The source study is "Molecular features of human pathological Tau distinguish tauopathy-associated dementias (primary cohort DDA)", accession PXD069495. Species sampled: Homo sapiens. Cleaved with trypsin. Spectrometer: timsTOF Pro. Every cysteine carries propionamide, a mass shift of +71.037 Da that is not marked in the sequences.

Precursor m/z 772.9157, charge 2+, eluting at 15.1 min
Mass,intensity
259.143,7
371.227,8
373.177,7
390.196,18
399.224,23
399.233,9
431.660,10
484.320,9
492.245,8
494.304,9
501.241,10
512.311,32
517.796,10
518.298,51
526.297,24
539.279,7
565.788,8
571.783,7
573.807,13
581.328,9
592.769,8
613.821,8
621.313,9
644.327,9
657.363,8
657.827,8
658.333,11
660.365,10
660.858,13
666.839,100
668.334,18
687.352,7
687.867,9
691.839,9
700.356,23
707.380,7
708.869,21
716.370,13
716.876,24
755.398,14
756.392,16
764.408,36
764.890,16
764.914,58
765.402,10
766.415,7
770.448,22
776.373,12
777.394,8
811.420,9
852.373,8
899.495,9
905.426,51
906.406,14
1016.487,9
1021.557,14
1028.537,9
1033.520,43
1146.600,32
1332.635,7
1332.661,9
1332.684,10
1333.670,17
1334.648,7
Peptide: LVGEIKEEEKNEK
Reliability: 0.99
Modifications: none
Matched intensity: 52%
Cleavages seen: 8 of 12
Protein: Protein SGT1 homolog (SUGT1, Q9Y2Z0)
Location: 290-302
Protein's organism: Homo sapiens
Precursor neutral mass: 1543.817 Da
Matched peaks: y3 390.196; y4 518.298; y6 776.373; y7 905.426; y8 1033.520; y9 1146.600; y9++ 573.807; y11 1332.661; y11++ 666.839; y12++ 716.370; b4 399.224; b5 512.311; y3-NH3 373.177; y8-NH3 1016.487; y11-H2O++ 657.827; y11-NH3++ 658.333; b5-H2O 494.304; a4 371.227; p-NH3++ 764.408; p-NH3++ M+1 764.914